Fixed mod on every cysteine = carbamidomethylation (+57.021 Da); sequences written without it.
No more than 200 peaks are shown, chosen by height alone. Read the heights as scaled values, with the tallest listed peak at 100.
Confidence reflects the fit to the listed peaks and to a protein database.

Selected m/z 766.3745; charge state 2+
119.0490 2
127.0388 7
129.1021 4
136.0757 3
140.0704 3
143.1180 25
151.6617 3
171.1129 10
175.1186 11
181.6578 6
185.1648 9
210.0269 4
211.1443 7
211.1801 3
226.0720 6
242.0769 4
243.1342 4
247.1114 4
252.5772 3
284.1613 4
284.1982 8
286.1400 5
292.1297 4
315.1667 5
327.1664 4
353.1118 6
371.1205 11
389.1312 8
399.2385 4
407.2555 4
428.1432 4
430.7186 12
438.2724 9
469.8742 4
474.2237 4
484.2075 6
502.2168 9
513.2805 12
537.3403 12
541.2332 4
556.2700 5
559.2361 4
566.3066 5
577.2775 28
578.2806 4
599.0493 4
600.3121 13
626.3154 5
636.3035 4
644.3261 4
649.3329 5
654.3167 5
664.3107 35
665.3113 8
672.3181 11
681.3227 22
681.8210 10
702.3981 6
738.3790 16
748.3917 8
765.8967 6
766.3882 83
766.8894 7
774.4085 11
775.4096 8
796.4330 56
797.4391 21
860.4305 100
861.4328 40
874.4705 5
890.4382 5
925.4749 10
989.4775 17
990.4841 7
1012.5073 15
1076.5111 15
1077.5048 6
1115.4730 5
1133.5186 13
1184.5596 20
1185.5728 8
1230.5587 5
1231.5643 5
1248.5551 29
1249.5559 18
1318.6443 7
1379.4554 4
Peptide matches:
* GILN[+0.9840]GSEPVSPASM[+15.9949]R: almost certain
Calculated mass: 1530.7348 Da
Precursor error: -0.2 ppm
Backbone bonds with an ion: 9 of 14
Protein match: Long-chain-fatty-acid--AMP ligase FadD32 (fadD32, O53580)
Residues: 316-330
Neutral mass: 1530.734 Da
Interpreted peaks:
143.1180: a2
171.1129: b2
175.1186: y1
284.1613: internal PVS
284.1982: b3
286.1400: internal LN[+0.9840]G
389.1312: internal N[+0.9840]GSE
430.7186: y8^2
513.2805: y5-64
577.2775: y5
578.2806: y5 M+1
600.3121: y6-64
644.3261: a7
654.3167: b7-18
664.3107: y6
665.3113: y6 M+1
672.3181: b7
681.3227: y13^2
681.8210: y13^2 M+1
796.4330: y8-64
797.4391: y8-64 M+1
860.4305: y8
861.4328: y8 M+1
925.4749: y9-64
989.4775: y9
990.4841: y9 M+1
1012.5073: y10-64
1076.5111: y10
1133.5186: y11
1184.5596: y12-64
1185.5728: y12-64 M+1
1230.5587: y12-18
1231.5643: y12-18 M+1
1248.5551: y12
1249.5559: y12 M+1

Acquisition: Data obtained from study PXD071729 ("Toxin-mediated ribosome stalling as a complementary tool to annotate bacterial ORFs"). The sample is from Mycobacterium tuberculosis H37Rv. The enzyme used for digestion was trypsin. Spectra were acquired on Orbitrap Eclipse.